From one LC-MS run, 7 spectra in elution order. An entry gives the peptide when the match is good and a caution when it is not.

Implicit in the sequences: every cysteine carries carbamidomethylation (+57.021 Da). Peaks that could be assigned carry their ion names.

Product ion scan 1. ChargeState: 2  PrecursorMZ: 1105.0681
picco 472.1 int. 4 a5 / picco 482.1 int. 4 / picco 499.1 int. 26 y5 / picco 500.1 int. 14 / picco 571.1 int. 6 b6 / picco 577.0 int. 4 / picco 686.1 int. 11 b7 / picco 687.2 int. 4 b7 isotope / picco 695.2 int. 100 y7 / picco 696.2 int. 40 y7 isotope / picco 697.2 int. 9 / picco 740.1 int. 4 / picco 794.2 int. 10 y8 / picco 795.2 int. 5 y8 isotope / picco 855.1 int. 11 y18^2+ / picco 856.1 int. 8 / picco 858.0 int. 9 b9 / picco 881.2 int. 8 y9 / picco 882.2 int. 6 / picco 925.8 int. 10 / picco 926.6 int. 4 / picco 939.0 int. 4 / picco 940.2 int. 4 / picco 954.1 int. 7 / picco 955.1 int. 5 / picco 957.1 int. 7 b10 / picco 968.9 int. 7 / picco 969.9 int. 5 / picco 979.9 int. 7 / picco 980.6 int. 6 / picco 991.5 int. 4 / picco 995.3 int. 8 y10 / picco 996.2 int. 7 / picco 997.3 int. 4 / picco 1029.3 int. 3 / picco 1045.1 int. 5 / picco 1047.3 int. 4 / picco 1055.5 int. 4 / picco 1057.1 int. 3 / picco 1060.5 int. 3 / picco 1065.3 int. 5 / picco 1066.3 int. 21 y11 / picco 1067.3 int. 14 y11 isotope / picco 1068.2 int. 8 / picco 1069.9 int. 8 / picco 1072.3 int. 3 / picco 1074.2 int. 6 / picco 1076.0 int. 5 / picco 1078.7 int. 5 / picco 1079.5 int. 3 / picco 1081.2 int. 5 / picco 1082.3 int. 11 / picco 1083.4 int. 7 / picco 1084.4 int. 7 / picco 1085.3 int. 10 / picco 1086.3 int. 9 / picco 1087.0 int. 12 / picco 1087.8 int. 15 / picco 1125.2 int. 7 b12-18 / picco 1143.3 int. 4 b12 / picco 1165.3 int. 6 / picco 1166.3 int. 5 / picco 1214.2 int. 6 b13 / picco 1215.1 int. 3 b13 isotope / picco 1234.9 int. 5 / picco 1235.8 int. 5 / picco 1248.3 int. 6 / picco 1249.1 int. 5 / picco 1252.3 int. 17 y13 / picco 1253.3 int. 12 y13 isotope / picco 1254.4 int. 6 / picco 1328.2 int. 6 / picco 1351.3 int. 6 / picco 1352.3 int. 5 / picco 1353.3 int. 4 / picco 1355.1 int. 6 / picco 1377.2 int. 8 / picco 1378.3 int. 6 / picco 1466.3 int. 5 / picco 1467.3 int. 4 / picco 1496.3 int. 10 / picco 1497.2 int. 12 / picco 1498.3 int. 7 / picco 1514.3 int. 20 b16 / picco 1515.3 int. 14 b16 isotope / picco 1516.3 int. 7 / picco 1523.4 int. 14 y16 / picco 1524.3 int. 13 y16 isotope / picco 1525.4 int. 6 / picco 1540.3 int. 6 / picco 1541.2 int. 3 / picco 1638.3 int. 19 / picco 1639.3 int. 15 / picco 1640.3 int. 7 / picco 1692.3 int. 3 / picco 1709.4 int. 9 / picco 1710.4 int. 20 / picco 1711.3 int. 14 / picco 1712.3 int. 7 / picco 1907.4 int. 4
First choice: APTMVAN[Deamidated]GDVSVANSVPVPVAGR 95%

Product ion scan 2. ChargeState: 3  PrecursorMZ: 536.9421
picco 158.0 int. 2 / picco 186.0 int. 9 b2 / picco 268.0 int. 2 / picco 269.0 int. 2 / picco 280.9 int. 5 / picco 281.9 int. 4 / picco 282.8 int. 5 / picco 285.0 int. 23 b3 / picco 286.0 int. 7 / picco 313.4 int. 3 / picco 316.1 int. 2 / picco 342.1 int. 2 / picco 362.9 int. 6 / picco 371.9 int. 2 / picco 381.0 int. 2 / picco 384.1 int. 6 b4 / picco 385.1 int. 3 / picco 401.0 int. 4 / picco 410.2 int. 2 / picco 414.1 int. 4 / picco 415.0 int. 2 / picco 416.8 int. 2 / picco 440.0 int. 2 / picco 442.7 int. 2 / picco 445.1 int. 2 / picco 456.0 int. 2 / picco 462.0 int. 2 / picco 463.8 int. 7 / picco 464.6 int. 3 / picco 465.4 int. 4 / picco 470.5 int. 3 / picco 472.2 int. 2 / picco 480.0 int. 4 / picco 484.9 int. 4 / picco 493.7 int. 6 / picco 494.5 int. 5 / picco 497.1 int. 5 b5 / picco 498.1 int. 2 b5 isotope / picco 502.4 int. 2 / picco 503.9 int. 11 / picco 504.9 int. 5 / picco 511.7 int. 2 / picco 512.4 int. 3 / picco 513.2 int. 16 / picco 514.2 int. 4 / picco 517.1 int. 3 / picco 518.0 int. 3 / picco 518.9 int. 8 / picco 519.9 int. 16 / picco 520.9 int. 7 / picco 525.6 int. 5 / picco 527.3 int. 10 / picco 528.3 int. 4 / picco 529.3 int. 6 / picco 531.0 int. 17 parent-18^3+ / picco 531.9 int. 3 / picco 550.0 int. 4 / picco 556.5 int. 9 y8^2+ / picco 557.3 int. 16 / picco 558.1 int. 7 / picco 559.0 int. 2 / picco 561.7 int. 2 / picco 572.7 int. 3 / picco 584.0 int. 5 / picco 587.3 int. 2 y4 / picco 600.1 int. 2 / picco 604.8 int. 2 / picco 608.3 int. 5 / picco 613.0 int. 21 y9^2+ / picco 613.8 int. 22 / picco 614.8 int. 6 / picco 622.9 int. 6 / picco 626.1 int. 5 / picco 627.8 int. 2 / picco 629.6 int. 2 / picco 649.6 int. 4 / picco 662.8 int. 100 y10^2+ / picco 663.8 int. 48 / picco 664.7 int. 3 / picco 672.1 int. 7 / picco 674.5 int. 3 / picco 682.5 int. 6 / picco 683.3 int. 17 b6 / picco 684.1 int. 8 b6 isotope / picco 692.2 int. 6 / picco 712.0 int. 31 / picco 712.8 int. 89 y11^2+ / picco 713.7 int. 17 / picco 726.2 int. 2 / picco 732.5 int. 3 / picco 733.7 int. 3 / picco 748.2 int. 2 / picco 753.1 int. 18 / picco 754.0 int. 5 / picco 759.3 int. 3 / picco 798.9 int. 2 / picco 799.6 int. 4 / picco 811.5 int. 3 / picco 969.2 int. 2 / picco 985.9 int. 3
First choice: NAVVLWAMHPWER 99%

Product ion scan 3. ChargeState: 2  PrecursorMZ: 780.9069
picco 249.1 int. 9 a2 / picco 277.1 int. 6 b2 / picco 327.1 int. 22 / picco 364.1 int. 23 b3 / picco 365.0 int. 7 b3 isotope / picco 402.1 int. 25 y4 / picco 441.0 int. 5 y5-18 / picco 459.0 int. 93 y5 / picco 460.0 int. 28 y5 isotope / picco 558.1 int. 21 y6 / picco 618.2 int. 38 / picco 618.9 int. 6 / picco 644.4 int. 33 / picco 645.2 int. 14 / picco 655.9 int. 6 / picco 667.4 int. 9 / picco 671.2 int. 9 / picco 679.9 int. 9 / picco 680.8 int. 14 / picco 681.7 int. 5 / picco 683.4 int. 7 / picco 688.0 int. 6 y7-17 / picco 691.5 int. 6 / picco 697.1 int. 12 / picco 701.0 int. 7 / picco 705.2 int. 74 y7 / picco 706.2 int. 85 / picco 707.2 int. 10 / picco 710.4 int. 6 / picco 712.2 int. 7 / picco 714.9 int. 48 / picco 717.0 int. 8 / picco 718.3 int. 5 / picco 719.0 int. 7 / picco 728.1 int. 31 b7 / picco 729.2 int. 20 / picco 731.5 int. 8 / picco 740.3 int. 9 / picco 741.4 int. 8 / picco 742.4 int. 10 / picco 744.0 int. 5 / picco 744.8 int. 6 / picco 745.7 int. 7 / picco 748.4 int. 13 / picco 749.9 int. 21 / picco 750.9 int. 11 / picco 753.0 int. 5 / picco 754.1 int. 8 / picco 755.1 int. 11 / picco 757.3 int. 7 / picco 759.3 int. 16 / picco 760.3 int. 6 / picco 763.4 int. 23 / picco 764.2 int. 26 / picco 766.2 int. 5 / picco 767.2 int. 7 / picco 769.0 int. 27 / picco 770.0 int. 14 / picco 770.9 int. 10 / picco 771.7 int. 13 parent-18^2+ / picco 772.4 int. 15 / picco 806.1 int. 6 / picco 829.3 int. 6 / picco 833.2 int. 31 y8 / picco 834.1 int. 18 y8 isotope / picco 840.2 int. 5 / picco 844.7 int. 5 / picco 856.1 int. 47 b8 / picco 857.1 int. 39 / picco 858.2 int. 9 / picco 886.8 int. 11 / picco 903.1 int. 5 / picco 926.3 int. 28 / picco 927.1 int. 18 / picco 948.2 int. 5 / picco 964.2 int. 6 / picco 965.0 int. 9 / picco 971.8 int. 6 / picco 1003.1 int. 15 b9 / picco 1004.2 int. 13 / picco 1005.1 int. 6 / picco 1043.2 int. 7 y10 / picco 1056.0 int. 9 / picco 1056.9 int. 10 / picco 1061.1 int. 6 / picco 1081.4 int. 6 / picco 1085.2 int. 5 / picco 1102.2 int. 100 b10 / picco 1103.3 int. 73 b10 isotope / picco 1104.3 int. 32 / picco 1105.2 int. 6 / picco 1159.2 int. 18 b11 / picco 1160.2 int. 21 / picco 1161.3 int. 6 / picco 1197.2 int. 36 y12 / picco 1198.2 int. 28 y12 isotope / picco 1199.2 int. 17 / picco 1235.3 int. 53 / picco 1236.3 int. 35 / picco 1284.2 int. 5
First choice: YISPGPIQFVGPTAN 99%

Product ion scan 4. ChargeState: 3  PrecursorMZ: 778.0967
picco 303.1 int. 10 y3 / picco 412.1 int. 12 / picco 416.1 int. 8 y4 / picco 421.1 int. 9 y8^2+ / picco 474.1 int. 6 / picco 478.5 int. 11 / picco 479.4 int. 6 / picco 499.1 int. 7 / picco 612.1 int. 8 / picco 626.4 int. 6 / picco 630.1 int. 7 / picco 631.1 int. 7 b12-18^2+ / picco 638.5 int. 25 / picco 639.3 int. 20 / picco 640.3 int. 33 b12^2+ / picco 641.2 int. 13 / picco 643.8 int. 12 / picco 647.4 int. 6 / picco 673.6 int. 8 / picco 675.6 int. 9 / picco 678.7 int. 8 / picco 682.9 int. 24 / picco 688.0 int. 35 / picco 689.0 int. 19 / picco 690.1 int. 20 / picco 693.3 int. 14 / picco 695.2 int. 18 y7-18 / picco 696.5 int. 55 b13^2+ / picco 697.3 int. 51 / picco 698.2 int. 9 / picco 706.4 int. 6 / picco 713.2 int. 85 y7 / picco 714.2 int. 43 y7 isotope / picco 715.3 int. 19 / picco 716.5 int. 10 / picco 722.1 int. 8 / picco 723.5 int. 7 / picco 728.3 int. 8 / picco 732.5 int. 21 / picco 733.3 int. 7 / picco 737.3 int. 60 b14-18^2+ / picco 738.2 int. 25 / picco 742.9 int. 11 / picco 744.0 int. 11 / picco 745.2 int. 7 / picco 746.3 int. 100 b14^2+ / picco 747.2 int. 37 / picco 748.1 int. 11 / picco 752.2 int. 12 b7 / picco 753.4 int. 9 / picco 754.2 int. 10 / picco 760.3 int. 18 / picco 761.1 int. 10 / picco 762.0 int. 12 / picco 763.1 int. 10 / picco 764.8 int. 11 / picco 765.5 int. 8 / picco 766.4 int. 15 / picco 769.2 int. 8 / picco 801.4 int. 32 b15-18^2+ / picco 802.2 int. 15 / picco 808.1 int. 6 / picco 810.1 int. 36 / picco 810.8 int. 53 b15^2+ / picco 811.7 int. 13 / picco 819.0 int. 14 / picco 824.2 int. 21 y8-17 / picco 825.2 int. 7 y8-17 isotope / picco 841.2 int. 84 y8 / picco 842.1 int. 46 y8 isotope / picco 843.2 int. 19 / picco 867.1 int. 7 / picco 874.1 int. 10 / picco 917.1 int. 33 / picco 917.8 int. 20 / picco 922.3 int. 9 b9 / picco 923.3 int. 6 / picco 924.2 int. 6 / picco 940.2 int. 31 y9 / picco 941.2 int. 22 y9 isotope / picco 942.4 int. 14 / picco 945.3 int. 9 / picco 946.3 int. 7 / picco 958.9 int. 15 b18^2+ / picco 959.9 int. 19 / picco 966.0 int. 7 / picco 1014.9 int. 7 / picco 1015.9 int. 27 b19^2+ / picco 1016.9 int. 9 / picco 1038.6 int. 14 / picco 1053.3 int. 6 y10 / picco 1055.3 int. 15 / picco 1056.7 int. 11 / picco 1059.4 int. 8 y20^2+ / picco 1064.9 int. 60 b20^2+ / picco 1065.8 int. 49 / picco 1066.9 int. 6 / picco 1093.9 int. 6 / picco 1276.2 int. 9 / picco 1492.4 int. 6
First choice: TLTAVHEGILEDLVQPAEIVGK 99%

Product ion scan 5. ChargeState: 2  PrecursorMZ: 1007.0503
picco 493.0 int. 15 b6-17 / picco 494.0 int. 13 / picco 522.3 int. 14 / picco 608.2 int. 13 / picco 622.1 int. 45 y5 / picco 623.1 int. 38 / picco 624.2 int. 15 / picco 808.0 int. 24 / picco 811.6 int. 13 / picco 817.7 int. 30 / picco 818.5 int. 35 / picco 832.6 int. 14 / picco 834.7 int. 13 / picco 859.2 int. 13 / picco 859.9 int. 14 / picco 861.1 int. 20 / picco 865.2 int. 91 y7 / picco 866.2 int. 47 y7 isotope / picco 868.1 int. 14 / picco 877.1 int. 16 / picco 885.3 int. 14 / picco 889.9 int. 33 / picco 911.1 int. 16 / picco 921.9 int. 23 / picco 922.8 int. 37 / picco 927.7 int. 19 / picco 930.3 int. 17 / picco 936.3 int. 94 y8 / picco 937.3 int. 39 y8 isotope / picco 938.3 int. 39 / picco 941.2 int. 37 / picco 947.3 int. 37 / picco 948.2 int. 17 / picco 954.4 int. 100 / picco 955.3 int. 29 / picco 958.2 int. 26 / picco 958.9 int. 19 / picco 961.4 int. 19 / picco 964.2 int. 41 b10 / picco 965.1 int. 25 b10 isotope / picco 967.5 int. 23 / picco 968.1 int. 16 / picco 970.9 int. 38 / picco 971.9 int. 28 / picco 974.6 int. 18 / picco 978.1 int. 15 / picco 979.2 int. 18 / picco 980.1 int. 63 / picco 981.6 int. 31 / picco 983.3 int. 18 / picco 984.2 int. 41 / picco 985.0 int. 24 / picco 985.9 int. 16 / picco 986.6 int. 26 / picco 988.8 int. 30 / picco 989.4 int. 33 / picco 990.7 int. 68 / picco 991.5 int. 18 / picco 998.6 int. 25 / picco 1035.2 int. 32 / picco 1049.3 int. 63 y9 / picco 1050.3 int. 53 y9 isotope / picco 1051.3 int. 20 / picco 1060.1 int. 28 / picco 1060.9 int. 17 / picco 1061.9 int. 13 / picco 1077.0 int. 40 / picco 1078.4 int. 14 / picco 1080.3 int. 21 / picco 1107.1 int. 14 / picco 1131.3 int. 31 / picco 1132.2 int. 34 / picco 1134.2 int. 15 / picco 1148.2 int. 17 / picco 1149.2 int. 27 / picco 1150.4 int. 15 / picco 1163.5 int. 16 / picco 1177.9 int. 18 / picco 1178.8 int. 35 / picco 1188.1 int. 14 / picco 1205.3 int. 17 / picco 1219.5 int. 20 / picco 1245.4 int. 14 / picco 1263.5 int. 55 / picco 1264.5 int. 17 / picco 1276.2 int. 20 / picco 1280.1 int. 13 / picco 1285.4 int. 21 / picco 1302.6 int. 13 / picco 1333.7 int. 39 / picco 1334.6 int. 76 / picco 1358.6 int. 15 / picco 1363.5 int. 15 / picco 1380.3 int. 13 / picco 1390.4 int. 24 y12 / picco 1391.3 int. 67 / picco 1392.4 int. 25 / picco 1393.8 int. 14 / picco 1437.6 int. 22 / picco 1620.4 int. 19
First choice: GPVAANINNLLAGWTQVFK 98%

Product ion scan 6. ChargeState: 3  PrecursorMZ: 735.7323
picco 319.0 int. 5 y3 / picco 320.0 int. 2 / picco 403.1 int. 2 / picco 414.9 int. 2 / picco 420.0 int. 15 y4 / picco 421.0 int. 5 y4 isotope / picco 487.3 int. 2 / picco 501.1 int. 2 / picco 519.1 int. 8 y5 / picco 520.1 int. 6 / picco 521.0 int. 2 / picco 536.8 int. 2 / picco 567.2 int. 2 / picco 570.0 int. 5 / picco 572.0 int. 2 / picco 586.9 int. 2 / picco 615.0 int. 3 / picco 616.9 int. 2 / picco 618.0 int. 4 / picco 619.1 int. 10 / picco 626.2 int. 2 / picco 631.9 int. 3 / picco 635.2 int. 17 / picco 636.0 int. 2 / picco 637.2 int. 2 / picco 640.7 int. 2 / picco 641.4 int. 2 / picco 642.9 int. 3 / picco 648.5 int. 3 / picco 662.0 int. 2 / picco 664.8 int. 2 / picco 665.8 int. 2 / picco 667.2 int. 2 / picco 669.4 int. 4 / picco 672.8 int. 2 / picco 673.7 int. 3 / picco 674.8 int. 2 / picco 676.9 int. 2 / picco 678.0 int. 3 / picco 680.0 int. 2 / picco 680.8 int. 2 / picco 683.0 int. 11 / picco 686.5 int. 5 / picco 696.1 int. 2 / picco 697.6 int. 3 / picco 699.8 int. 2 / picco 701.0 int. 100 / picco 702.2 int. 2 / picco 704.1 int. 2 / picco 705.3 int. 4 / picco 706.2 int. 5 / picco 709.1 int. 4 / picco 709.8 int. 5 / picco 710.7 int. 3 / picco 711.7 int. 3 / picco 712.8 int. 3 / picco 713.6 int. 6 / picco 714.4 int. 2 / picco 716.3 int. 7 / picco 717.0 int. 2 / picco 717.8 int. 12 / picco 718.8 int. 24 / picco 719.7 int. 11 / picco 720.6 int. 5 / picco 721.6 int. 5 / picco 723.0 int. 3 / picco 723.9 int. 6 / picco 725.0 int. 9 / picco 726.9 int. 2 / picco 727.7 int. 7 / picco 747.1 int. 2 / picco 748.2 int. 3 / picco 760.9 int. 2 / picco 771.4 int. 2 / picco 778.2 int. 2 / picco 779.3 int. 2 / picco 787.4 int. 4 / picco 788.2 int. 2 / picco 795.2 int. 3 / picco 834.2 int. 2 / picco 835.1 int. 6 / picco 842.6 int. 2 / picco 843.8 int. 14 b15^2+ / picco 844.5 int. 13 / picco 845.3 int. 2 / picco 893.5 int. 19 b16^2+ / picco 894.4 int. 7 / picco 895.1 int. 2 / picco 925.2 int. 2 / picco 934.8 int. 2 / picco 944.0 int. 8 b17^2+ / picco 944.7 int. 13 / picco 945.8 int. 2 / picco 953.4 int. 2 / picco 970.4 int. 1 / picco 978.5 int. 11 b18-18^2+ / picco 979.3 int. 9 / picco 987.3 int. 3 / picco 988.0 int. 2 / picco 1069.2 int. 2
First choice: LYDLLLQNVADLSDLVTSGR 90%

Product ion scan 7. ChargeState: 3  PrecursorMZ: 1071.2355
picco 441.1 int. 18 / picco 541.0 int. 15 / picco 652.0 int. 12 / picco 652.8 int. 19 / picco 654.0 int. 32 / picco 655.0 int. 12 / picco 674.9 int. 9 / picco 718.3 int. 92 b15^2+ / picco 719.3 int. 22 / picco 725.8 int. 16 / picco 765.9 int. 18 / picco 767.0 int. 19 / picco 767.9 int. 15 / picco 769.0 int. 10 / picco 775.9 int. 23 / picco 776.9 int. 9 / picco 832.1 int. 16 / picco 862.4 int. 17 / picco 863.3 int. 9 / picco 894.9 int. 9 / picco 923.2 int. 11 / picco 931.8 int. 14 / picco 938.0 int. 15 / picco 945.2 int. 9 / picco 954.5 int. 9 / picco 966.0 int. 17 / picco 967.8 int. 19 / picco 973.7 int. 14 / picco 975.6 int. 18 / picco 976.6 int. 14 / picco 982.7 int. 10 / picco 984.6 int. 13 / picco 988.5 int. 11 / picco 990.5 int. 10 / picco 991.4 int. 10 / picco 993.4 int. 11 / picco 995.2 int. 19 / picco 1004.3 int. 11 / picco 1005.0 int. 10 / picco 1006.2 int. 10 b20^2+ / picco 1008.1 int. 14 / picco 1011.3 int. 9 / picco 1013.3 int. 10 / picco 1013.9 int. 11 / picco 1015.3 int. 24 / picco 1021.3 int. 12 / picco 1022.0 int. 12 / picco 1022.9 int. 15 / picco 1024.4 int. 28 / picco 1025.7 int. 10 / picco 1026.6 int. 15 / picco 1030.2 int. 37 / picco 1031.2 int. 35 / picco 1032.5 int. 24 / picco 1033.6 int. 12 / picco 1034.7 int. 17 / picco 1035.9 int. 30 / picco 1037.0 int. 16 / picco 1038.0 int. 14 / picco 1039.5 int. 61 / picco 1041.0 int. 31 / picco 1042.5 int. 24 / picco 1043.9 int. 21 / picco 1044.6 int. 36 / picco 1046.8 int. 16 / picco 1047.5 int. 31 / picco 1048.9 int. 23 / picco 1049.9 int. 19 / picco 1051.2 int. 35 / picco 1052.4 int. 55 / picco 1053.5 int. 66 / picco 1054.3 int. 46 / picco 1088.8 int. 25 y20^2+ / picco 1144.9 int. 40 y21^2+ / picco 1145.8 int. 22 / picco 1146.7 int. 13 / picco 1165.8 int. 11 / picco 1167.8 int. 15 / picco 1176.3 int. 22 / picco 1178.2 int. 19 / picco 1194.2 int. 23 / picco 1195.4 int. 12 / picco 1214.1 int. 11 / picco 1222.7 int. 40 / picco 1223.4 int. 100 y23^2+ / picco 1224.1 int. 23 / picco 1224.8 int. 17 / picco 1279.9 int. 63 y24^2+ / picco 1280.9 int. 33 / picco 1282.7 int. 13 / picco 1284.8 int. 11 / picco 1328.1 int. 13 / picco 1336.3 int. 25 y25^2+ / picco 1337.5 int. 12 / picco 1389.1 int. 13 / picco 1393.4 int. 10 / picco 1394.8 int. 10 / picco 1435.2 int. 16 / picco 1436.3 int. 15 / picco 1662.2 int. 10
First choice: N[Deamidated]GGPVDIIGVLDNGLLIDPHDQQSIADALLK 80%

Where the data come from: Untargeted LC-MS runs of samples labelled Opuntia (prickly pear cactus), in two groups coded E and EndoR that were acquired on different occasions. Protease used: trypsin. Dissociation method: CID. Fragment tolerance: 0.5 m/z.